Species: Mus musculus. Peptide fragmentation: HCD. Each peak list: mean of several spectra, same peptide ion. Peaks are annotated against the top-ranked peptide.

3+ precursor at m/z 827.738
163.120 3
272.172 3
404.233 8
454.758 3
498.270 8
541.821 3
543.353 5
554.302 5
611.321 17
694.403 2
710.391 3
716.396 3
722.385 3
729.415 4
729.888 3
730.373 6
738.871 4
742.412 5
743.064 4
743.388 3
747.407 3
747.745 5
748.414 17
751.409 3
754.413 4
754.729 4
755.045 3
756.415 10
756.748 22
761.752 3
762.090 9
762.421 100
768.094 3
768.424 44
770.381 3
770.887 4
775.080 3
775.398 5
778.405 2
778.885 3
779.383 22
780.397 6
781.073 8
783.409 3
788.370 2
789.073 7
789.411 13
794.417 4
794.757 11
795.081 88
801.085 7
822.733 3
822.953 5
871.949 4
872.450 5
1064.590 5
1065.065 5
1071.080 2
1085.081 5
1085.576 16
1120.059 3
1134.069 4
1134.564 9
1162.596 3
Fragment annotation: 272.172 -> y2, 404.233 -> y7++, 454.758 -> y8++, 498.270 -> y9++, 543.353 -> b3-H3PO4, 554.302 -> y5, 611.321 -> y11++, 710.391 -> y6, 729.888 -> y14-H3PO4++, 778.885 -> y14++, 795.081 -> prec-H3PO4+++, 871.949 -> y17-H3PO4++, 872.450 -> y17-H3PO4++ iso1, 1162.596 -> b9-H3PO4
Proposed sequence: (+144.10)-K(+144.10)GS(+79.97)GARPAS(+79.97)PESTPRPGQPR (0.85)
Theoretical neutral mass: 2480.1930 Da | Backbone bonds with an ion: 8 of 19 | Residues whose order the peaks leave open: K1-R6, P7-S9, P10-E11, P16-Q18, P19-R20